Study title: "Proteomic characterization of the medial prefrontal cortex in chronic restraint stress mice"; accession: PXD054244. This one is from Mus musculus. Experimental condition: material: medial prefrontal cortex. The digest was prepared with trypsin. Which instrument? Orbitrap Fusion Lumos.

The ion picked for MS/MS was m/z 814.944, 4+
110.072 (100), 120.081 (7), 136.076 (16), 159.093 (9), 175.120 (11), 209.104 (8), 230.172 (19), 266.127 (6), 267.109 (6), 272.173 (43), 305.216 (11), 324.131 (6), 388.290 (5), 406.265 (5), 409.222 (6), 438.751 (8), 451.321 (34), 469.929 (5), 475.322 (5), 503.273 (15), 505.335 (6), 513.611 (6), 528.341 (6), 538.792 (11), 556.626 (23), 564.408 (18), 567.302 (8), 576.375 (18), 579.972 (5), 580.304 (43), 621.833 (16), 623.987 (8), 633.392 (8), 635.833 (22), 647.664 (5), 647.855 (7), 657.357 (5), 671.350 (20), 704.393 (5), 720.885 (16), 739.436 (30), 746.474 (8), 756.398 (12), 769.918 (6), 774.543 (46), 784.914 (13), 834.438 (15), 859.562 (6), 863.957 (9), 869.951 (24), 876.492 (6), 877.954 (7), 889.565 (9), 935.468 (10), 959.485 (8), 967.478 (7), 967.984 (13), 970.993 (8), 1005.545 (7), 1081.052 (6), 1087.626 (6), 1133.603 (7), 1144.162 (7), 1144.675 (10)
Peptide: [TMTpro]-TVAYHEAGHAVAGWYLEHADPLLK[TMTpro] (confidence 0.99)
Chemical formula: C139[13C]14H228N34[15N]4O40; Theoretical neutral mass: 3255.7326 Da; Species: Mus musculus; Measured neutral mass: 3255.747 Da; Order not shown by the fragments: L16-A19, P21-L22
Labelled peaks:
110.072 100 imm. H
120.081 7 none
136.076 16 imm. Y
159.093 9 imm. W
175.120 11 none
209.104 8 int. HA
230.172 19 none
266.127 6 int. AGH
267.109 6 int. HE
272.173 43 none
305.216 11 cleaved tag
324.131 6 int. HAD
388.290 5 none
406.265 5 b1
409.222 6 none
438.751 8 b5(2+)
451.321 34 y1
469.929 5 none
475.322 5 none
503.273 15 b6(2+)
505.335 6 b2
513.611 6 none
528.341 6 none
538.792 11 b7(2+)
556.626 23 none
564.408 18 y2
567.302 8 b8(2+)
576.375 18 b3
579.972 5 none
580.304 43 none
621.833 16 none
623.987 8 none
633.392 8 none
635.833 22 b9(2+)
647.664 5 none
647.855 7 none
657.357 5 none
671.350 20 b10(2+)
704.393 5 none
720.885 16 b11(2+)
739.436 30 b4
746.474 8 none
756.398 12 b12(2+)
769.918 6 none
774.543 46 y4
784.914 13 b13(2+)
834.438 15 none
859.562 6 none
863.957 9 none
869.951 24 none
876.492 6 b5
877.954 7 b14(2+)
889.565 9 y5
935.468 10 none
959.485 8 b15(2+)
967.478 7 none
967.984 13 none
970.993 8 none
1005.545 7 b6
1081.052 6 none
1087.626 6 none
1133.603 7 b8
1144.162 7 none
1144.675 10 none